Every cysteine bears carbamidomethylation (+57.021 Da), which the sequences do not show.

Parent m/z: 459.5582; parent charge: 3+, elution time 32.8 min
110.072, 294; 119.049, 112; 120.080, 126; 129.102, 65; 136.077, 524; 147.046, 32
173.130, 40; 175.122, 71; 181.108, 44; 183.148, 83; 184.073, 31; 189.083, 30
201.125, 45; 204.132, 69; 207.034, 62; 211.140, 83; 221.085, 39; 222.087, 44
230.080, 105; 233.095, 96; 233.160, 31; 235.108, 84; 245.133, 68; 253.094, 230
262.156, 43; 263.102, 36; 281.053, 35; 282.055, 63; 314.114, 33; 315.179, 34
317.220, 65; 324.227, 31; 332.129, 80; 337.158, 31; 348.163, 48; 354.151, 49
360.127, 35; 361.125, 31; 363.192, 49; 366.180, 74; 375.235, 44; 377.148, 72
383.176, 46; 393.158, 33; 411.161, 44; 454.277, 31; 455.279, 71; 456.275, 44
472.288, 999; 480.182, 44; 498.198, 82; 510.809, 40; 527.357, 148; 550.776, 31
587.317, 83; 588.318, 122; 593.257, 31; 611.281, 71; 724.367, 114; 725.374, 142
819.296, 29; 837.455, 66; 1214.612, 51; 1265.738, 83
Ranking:
1. YNDFLHDPLSR	99%
PTMs: none
Chemical formula: C62H89N17O19
Calculated mass: 1375.6521 Da
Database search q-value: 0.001
Protein: Phospholipase B-like (PLBD2, G1STY4)
Location: 398-408
Organism: Oryctolagus cuniculus
Measured neutral mass: 1375.653 Da
Ion assignments: imm. H at 110.072; imm. F at 120.080; imm. Y at 136.077; internal LS-CO at 173.130; y1 at 175.122; internal LS at 201.125; internal DF-CO at 235.108; internal HD at 253.094; y2 at 262.156; internal DF at 263.102; internal LHD at 366.180; y3 at 375.235; internal NDF at 377.148; y4-H2O at 454.277; y4 at 472.288; y5 at 587.317; b10-NH3^2 at 593.257; y6 at 724.367; y7 at 837.455

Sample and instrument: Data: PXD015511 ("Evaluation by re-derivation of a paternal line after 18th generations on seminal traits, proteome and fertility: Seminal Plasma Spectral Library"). Species of origin: Oryctolagus cuniculus. Experimental condition: strain: paternal line R; material: seminal plasma; extract: 1D SDS-PAGE gel slices, in-gel trypsin digest. Proteins were digested with trypsin. Data were collected on TripleTOF 5600.